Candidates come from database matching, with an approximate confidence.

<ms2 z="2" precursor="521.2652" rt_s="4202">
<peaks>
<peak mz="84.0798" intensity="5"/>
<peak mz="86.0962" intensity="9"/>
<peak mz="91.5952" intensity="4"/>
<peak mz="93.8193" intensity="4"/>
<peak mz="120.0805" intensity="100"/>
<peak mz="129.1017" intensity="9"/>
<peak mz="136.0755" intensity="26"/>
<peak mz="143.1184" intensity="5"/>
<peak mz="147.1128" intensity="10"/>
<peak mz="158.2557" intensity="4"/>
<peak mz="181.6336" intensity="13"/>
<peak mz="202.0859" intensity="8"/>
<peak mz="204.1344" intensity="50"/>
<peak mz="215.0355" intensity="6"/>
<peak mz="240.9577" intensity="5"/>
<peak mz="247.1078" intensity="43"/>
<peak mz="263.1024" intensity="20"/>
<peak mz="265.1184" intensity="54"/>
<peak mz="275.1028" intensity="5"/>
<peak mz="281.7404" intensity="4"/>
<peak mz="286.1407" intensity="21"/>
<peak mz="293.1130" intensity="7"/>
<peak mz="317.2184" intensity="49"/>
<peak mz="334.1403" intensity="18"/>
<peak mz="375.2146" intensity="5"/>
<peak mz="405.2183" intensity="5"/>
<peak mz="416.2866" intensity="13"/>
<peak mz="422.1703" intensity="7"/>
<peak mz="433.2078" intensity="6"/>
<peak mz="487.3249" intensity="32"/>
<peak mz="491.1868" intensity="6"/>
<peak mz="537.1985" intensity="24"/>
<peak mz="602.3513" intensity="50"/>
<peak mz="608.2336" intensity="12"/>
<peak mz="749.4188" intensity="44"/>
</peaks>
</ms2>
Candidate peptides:
#1 EYFDAVIGK: 0.99
Mods: none
Calculated mass: 1040.5179 Da
Precursor mass error: -1.9 ppm
Matched intensity: 84%
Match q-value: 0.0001
Protein's organism: Arabidopsis thaliana
Observed mass: 1040.516 Da
Specificity: one end was not made by the enzyme
Residues the ladder does not order: E1-Y2
Annotation: 84.0798: imm(K-NH3); 86.0962: imm(L/I); 120.0805: imm(F); 129.1017: y1-H2O+; 136.0755: imm(Y); 147.1128: y1+; 204.1344: y2+; 263.1024: FD internal; 265.1184: a2+; 275.1028: b2-H2O+; 286.1407: DAV internal; 293.1130: b2+; 317.2184: y3+; 334.1403: FDA internal; 375.2146: y7++; 416.2866: y4+; 422.1703: b3-H2O+; 433.2078: FDAV internal; 487.3249: y5+; 537.1985: b4-H2O+; 602.3513: y6+; 608.2336: b5-H2O+; 749.4188: y7+

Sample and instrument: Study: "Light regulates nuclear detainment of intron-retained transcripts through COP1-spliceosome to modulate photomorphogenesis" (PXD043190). The origin of the sample is Arabidopsis thaliana. Recorded for this sample: genotype: DCS1 overexpression (YFP tag); treatment: immunoprecipitation bait DCS1 (YFP tag). Protease used: trypsin. Recorded with HCD fragmentation (instrument: Orbitrap Fusion).